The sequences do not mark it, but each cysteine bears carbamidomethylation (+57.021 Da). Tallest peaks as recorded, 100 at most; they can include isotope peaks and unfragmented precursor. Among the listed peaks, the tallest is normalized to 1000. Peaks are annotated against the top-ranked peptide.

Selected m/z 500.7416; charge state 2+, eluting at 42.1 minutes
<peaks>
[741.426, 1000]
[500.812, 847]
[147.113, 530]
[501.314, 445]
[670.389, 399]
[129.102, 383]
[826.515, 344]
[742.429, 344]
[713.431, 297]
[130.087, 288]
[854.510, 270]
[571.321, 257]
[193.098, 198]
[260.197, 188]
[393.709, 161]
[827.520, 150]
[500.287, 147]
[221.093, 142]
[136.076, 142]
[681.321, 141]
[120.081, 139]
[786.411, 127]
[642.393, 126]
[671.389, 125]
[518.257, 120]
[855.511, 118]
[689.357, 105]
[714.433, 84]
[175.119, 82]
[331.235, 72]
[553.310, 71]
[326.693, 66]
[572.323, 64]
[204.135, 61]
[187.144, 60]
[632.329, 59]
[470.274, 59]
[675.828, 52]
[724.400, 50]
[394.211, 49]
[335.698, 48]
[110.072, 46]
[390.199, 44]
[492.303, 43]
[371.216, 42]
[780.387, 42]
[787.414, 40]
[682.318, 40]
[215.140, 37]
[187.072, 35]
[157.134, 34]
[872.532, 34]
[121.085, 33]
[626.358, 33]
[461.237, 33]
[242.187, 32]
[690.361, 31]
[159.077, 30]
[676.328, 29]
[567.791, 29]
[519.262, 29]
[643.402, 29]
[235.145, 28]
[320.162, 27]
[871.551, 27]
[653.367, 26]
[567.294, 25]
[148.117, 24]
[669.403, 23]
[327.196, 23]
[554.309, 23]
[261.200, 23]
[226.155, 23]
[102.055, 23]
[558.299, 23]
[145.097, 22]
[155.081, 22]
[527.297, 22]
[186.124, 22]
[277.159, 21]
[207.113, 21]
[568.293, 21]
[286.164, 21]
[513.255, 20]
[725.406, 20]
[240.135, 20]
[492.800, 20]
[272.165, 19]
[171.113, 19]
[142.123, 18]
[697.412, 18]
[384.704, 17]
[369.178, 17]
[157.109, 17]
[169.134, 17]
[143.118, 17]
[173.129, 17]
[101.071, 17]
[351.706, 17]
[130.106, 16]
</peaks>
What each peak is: y1 at 147.113 | y1-18 at 129.102 | y1-17 at 130.087 | a2 at 193.098 | b2 at 221.093 | Y immonium at 136.076 | y7 at 681.321 | y6 at 518.257 | y2 at 204.135 | y4 at 390.199 | y8 at 780.387 | y7 isotope at 682.318 | y5 at 461.237 | y6 isotope at 519.262 | b3 at 320.162 | y1 isotope at 148.117 | E immonium at 102.055 | y2-18 at 186.124 | y1-18 isotope at 130.106
Best match: GYVYGAGEGK
Confidence in the match: near certain, 99%
Mods: none | Precursor error: +2.5 ppm | Share of listed intensity explained: 23% | Bonds covered: 7 of 9 | From protein: PID domain-containing protein (DPMN_030530, A0A9D4RGG7) | Precursor neutral mass: 999.469 Da

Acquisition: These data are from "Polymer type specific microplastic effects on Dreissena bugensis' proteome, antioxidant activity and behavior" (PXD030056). Taxon: Dreissena rostriformis bugensis. Recorded for this sample: material: digestive gland. Protease: trypsin. Acquisition instrument: Q Exactive HF-X.